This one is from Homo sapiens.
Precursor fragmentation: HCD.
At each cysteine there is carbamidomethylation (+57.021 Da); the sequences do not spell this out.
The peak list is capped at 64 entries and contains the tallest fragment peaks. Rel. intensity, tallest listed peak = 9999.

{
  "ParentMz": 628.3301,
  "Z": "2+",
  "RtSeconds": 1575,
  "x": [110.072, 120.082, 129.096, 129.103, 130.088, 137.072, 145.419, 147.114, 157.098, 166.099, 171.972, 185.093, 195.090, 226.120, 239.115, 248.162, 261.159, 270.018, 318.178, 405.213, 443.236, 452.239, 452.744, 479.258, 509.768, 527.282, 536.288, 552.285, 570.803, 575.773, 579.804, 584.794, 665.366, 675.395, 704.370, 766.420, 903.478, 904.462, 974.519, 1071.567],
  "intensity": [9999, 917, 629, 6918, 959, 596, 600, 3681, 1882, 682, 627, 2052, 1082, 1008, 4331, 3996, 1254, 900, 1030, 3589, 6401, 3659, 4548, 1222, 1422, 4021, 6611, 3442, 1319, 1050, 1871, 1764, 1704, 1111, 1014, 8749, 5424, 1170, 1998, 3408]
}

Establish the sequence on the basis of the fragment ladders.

For the precursor at m/z 628.3301 in charge state 2+, the neutral mass is 1254.646 Da.

Beginning at water plus a proton (19.018), read the y ions from the C-terminus:
y1 147.114: +128.096 = K
y2 261.159: +114.045 = N
y3 318.178: +57.019 = G
y4 405.213: +87.035 = S
y5 552.285: +147.072 = F
y6 665.366: +113.081 = L/I
y7 766.420: +101.054 = T
y8 903.478: +137.058 = H
y9 974.519: +71.041 = A
y10 1071.567: +97.048 = P
From the end of the y ladder to the whole peptide (MH+): 184.09 = maybe P + S; order not shown

b ions, from the N-terminus, starting at a proton (1.007):
b2 185.093: +184.086 = maybe P + S; order not shown
b 704.370: +519.277 = an open gap

Reading, N- to C-terminus: [184.086 Da]PAHTLFSGNK (unresolved stretches are given as masses). Any L could be I.

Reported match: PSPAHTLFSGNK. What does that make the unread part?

Gap 184.086 -> PS (184.085)
The whole peptide comes to 1254.636 Da, against 1254.646 measured.

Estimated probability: 99%
Fragment ions:
- 147.114: y1
- 261.159: y2
- 318.178: y3
- 405.213: y4
- 552.285: y5
- 665.366: y6
- 766.420: y7
- 903.478: y8
- 452.239: y8 2+
- 974.519: y9
- 1071.567: y10
- 536.288: y10 2+
- 579.804: y11 2+
- 185.093: b2
- 704.370: b7
- 129.103: y1-H2O
- 130.088: y1-NH3
- 443.236: y8-H2O 2+
- 527.282: y10-H2O 2+
- 570.803: y11-H2O 2+
- 157.098: a2
- 239.115: int(HT)
- 110.072: immonium H
- 120.082: immonium F